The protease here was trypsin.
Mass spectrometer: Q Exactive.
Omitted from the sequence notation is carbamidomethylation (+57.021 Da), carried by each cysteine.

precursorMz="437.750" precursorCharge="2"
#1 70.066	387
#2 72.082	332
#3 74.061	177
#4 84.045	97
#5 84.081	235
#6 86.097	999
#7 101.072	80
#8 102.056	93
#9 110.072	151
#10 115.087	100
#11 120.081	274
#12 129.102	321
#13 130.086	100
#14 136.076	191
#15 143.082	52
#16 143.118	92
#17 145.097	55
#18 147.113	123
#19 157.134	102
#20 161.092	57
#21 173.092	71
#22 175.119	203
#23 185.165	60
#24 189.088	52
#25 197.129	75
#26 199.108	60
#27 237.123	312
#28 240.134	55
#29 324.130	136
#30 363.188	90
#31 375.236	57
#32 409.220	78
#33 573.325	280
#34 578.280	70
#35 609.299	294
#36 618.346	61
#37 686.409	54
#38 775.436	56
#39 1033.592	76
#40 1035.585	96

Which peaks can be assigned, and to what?
| m/z | ion |
|---|---|
| 147.113 | y1 |
| 363.188 | y3 |
| 573.325 | y5 |
| 686.409 | y6 |
| 189.088 | b2 |
| 129.102 | y1-H2O |
| 130.086 | y1-NH3 |
| 74.061 | a1 |
| 161.092 | a2 |
| 70.066 | imm P |
| 84.045 | imm E-H2O |
| 84.081 | imm K-NH3 |
| 86.097 | imm L/I |
| 102.056 | imm E |

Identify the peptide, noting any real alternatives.
TSIPLSEK, 98%

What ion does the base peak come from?
The peak at m/z 86.097 is imm L/I: the immonium ion of leucine or isoleucine.

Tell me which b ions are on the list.
b2.